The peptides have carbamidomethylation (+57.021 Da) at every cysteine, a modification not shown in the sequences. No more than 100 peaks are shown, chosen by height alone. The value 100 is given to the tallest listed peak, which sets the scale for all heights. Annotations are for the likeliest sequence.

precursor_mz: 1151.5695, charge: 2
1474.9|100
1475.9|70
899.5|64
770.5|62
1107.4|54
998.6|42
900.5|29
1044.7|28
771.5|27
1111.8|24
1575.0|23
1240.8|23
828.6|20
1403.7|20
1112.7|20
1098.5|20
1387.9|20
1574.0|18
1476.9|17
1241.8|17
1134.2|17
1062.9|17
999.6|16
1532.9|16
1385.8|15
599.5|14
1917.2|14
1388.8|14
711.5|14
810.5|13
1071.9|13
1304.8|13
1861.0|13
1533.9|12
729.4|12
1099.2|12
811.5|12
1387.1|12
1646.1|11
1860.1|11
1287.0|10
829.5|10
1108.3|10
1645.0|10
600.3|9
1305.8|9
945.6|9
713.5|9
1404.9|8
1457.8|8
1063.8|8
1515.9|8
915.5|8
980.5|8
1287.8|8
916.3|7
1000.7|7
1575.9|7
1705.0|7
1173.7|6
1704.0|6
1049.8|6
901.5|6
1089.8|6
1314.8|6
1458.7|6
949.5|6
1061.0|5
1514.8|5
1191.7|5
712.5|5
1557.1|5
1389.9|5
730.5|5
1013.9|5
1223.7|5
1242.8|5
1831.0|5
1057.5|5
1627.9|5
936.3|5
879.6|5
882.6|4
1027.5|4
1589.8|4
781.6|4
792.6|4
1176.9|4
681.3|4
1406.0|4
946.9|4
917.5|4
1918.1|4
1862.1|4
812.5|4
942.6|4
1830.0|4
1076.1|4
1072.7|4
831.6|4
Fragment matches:
  599.5 y6
  713.5 y7 +N
  770.5 y8 +G
  899.5 y9 +E
  998.6 y10 +V
  1111.8 y11 +I
  1240.8 y12 +E
  1387.9 y13 +F
  1474.9 y14 +S
  1574.0 y15 +V
  1645.0 y16 +A
  1830.0 y18 +GQ
  729.4 b7
  828.6 b8 +V
  1191.7 b11 +SFE
  1304.8 b12 +I
  1403.7 b13 +V
  1532.9 b14 +E
  1589.8 b15 +G
  1704.0 b16 +N
  1860.1 b17 +R
  1917.2 b18 +G
  1071.9 b20^2+ +PQ
  1107.4 b21^2+ +A
  882.6 y9-17
  1223.7 y12-17
  1457.8 y14-17
  1627.9 y16-17
  711.5 b7-18
  810.5 b8-18
  1173.7 b11-18
  1385.8 b13-18
  1514.8 b14-18
  1515.9 b14-17
  1044.7 b10-18 or y20^2+
  1062.9 b10 or b20-18^2+
  730.5 b7 isotope
  771.5 y8 isotope
  829.5 b8 isotope
  900.5 y9 isotope
  999.6 y10 isotope
  1112.7 y11 isotope
  1241.8 y12 isotope
  1305.8 b12 isotope
  1388.8 y13 isotope
  1404.9 b13 isotope
  1458.7 y14-17 isotope
  1475.9 y14 isotope
  1533.9 b14 isotope
  1646.1 y16 isotope
  1705.0 b16 isotope
  1831.0 y18 isotope
  1861.0 b17 isotope
  1918.1 b18 isotope
Rank 1: TLEEGQAVSFEIVEGNRGPQAA, 99%
Modifications: none
Formula: C98H156N28O36
Precursor mass error: +0.3 ppm
Intensity explained: 75%
Bonds covered: 16 of 21
Protein: Cold shock protein CspB (cspB, P32081)
Location: 40-61
Protein's organism: Bacillus subtilis
Cleavage: one end was not made by the enzyme
Residues whose order the peaks leave open: T1-E4, G5-Q6, P19-Q20

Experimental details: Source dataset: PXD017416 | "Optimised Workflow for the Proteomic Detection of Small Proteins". Species sampled: Bacillus subtilis subsp. subtilis str. 168. Recorded for this sample: strain: 168 trp+; material: cells (intracellular proteins); extract: Lys-C digest; method: LTQ Orbitrap Elite, CID. The peptide ions were fragmented by CID. Fragment m/z values are accurate only to about 0.5.